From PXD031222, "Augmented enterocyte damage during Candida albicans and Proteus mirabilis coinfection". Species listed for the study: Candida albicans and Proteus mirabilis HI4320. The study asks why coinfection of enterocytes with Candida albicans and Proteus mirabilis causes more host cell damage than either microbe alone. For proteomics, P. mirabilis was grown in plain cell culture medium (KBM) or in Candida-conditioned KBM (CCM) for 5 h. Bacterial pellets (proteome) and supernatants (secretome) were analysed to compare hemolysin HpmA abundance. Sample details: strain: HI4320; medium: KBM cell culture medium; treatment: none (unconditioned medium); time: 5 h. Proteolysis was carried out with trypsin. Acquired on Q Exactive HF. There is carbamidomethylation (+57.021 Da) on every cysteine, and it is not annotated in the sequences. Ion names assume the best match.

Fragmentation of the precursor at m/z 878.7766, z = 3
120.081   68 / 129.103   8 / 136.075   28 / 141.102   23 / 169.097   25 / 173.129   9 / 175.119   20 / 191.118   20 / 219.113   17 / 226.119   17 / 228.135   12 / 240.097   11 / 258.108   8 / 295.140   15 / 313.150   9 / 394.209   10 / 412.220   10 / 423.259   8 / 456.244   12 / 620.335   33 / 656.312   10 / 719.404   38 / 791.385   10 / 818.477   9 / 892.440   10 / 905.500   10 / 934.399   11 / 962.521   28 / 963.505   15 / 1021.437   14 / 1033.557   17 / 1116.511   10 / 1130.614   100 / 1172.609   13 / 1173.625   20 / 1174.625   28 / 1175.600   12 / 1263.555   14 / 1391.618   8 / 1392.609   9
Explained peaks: y1+ at 175.119; y6+ at 620.335; y7+ at 719.404; y8+ at 818.477; y9+ at 905.500; y10+ at 962.521; y11+ at 1033.557; y12+ at 1130.614; b2+ at 219.113; b6+ at 656.312; b8+ at 934.399; b9+ at 1021.437; b11+ at 1263.555; b12+ at 1391.618; b10-H2O+ at 1116.511; a2+ at 191.118; int. PA-CO at 141.102; int. PA at 169.097; int. PAG at 226.119; int. EQ-H2O at 240.097; int. EQ at 258.108; int. PAGS at 313.150; int. PAGSV at 412.220; F immonium at 120.081; Y immonium at 136.075; b12+ isotope at 1392.609
Leading candidate: AFVSNHYDSLEQLPAGSVVGTSSLR (99%)
Mods: none; Theoretical neutral mass: 2633.3085 Da; Mass error: -0.2 ppm; Explained intensity: 76%; Cleavages seen: 14 of 24; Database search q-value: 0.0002; Source protein: Porphobilinogen deaminase (hemC, B4F1X3); Taxon: Proteus mirabilis; Measured neutral mass: 2633.308 Da